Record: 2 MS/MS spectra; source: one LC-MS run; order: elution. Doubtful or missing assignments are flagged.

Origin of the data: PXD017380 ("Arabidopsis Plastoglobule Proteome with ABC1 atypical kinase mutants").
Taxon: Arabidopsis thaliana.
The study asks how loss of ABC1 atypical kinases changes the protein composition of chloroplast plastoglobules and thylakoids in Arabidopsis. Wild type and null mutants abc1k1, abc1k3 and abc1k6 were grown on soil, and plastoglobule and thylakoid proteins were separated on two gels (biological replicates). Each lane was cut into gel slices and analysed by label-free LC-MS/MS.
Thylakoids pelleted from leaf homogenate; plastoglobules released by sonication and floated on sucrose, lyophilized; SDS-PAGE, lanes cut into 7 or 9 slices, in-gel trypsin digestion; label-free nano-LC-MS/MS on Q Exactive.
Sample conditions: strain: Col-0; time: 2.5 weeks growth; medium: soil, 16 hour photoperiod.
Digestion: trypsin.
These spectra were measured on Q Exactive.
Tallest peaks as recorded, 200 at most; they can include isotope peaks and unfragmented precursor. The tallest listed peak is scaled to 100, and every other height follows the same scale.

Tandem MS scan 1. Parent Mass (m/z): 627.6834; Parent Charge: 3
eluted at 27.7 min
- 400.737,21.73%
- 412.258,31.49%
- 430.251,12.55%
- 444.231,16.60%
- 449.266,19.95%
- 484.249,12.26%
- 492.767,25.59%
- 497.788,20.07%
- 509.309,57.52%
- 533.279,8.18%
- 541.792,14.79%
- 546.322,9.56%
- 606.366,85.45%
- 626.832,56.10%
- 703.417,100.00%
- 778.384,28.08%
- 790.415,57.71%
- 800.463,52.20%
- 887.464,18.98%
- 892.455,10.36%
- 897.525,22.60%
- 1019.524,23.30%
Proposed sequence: [Carbamidomethyl]-TFIEKNPPPPPPPPPAK
How sure: 40%
Could also be: TFIEK[Carbamidomethyl]NPPPPPPPPPAK - 30%; TFIE[Carbamidomethyl]KNPPPPPPPPPAK - 5%
Localization is not certain.
Marked peaks (first sequence):
412.258: y4+
509.309: y5+ +P
606.366: y6+ +P
703.417: y7+ +P
800.463: y8+ +P
400.737: y8++
897.525: y9+ +P
449.266: y9++
497.788: y10++ +P
546.322: y11++ +P
790.415: b6+
887.464: b7+ +P
444.231: b7++
492.767: b8++ +P
484.249: b8-NH3++

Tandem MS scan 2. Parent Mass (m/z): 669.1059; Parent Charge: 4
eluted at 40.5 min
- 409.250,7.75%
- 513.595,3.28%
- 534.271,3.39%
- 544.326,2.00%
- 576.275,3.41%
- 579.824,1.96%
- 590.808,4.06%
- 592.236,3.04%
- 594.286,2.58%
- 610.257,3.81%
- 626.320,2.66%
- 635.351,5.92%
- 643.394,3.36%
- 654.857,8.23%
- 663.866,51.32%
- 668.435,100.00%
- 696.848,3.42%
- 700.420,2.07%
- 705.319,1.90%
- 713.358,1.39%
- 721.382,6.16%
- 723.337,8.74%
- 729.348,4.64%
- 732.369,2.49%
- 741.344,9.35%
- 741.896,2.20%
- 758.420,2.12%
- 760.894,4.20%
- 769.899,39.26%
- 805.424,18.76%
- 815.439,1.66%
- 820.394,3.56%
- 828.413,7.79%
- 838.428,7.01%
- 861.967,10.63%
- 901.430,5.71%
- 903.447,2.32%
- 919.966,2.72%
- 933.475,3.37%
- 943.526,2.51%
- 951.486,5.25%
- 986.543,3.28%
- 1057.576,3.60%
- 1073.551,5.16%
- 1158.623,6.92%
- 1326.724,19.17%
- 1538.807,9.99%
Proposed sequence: YSEITFPILAPDPATNK[Carbamidomethyl]DVHFLK
How sure: 70%
Marked peaks:
544.326: y4+
643.394: y5+ +V
758.420: y6+ +D
943.526: y7+ +K[Carbamidomethyl]
1057.576: y8+ +N
1158.623: y9+ +T
579.824: y9++
1326.724: y11+ +PA
663.866: y11++
721.382: y12++ +D
1538.807: y13+ +P
769.899: y13++
513.595: y13+++
805.424: y14++ +A
861.967: y15++ +L
594.286: b5+
741.344: b6+ +F
951.486: b8+ +PI
654.857: y11-H2O++
760.894: y13-H2O++
576.275: b5-H2O+
723.337: b6-H2O+
820.394: b7-H2O+
933.475: b8-H2O+
713.358: a6+